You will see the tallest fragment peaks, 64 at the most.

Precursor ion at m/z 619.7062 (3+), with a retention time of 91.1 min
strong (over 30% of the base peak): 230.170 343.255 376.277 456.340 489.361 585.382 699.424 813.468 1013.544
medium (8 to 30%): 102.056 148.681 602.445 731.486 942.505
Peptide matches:
* [+229.1629]-ILENNEALELLK[+229.1629] (99%)
PTMs: a TMT 6/10/11-plex tag on the N-terminus and a TMT 6/10/11-plex tag on K12; Elemental formula: C78[13C]8H147N17[15N]2O25; Monoisotopic mass: 1856.1025 Da; Mass error: -3.1 ppm; Bond coverage: 11 of 11; Protein: Beta-enolase isoform X1 (eno3, A0AC58IJ50); Position in protein: 217-228; Taxon: Danio rerio; Observed mass: 1856.097 Da; Termini: one end was not made by the enzyme
Annotated peaks: y1 376.277 | y2 489.361 | y3 602.445 | y4 731.486 | b1 343.255 | b2 456.340 | b3 585.382 | b4 699.424 | b5 813.468 | b6 942.505 | b7 1013.544 | imm. E 102.056 | tag ion 230.170

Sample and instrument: The sample originates from Danio rerio. Sample details: material: testis; time: 21 days exposure. Digestion: trypsin. The measurements were made on Q Exactive.